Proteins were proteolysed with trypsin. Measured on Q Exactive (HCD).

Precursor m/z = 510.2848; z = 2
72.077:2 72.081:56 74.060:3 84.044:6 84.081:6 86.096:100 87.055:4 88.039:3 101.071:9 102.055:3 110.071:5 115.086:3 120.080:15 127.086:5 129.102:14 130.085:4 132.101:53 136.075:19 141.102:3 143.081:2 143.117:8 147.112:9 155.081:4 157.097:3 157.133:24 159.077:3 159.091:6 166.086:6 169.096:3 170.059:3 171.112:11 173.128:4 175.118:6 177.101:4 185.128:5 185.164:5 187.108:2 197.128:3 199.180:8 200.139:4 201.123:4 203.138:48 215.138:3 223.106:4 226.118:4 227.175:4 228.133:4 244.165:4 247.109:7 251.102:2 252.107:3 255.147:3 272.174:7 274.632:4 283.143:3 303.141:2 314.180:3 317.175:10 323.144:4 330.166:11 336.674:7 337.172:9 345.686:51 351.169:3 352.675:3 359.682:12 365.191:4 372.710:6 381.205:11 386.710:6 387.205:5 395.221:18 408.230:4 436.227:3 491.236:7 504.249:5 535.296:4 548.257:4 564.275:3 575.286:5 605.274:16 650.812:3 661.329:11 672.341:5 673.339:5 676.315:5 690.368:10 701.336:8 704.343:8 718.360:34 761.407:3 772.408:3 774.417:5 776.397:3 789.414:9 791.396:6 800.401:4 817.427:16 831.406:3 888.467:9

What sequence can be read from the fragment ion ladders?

The precursor has m/z 510.2848 and charge 2+, which gives a neutral mass of 1018.555 Da.

b ions, from the N-terminus, starting at a proton (1.007):
b2 155.081: +154.074 = a gap (could be G + P, in either order)
b3 283.143: +128.062 = Q
b5 491.236: +208.093 = a gap (could be A + H, in either order)
b6 605.274: +114.038 = N
b7 718.360: +113.086 = L/I
b8 817.427: +99.067 = V
b9 888.467: +71.040 = A
Gap between the last b ion and the whole peptide (MH+, less water): 113.08 = L/I

Putting the steps together: [154.074]Q[208.093]NLVAL. This is not a full sequence. I and L are not distinguished.

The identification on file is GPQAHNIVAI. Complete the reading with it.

GP weighs 154.074, for the gap of 154.074.
AH weighs 208.096, for the gap of 208.093.
The peptide's calculated mass is 1018.556 Da.

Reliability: confident, 99%
What each peak is: 72.081 imm(V) | 84.044 imm(Q-17) | 86.096 imm(L/I) | 87.055 imm(N) | 101.071 imm(Q) | 110.071 imm(H) | 127.086 a2 | 132.101 y1 | 143.117 int VA-28 | 155.081 b2 | 171.112 int VA | 185.128 y2-18 | 200.139 int NI-28 | 203.138 y2 | 226.118 int PQ | 228.133 int NI | 252.107 int HN | 255.147 a3 | 283.143 b3 | 303.141 b6^2+ | 323.144 int AHN | 351.169 b7-17^2+ | 359.682 b7^2+ | 365.191 int HNI | 436.227 b9-17^2+ | 491.236 b5 | 548.257 int PQAHN | 605.274 b6 | 690.368 a7 | 701.336 b7-17 | 718.360 b7 | 800.401 b8-17 | 817.427 b8 | 888.467 b9